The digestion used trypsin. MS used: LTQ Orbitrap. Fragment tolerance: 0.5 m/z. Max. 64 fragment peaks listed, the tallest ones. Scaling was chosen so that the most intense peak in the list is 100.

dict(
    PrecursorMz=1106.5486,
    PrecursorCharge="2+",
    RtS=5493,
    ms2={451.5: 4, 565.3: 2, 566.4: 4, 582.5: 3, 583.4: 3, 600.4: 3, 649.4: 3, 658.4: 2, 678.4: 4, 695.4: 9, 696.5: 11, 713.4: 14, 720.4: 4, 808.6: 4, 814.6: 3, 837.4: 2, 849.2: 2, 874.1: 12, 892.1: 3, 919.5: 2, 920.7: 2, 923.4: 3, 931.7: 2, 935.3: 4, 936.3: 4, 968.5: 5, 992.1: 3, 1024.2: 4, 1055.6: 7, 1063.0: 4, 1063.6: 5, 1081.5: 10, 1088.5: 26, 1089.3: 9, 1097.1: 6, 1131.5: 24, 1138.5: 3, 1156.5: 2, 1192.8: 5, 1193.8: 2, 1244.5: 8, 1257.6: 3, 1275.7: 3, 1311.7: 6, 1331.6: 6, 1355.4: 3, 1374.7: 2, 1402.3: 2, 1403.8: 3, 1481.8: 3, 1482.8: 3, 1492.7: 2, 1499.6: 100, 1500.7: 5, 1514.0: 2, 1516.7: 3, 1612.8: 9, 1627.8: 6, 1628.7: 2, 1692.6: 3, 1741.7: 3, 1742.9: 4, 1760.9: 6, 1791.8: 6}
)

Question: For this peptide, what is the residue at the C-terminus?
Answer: The residue is lysine (K).

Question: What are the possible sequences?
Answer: NDLGAEIPASLPNSLAEVC(cam)NK
Match probability: 99%

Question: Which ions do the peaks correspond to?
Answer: 1499.6 -> y_14, 1131.5 -> y_10, 713.4 -> b_7, 696.5 -> b_7-NH3, 1081.5 -> b_11, 1612.8 -> y_15, 695.4 -> b_7-H2O, 1244.5 -> y_11, 1331.6 -> y_12, 1791.8 -> b_18, 968.5 -> b_10, 1063.6 -> b_11-H2O, 1500.7 -> y_14 M+1, 566.4 -> y_10(2+), 720.4 -> y_6, 992.1 -> y_19(2+), 1482.8 -> y_14-NH3, 1275.7 -> b_13-NH3, 649.4 -> y_5, 1481.8 -> y_14-H2O, 1492.7 -> b_15

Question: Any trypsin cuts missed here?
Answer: None were missed.